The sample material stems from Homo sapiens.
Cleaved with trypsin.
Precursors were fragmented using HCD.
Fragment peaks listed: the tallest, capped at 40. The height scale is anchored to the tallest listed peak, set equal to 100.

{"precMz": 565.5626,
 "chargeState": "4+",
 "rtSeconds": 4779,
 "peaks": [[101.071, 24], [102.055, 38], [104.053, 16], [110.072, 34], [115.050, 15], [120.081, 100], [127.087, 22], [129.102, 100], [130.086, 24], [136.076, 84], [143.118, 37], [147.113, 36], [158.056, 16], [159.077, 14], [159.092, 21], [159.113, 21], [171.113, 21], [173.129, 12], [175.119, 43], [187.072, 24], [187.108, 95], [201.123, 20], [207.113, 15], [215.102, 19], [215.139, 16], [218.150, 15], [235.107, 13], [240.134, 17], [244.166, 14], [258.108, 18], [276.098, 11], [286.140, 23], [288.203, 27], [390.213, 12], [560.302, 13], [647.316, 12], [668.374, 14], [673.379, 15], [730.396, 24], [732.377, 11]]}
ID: QKVDSLLENLEKIEKEQSK isolated at M+1 [possible]
What each peak is: 120.081 b2-H2O++; 129.102 y1-H2O+; 102.055 E immonium; 147.113 y1+; 101.071 a1+; 130.086 y1-NH3+; 240.134 b2-NH3+; 673.379 y11++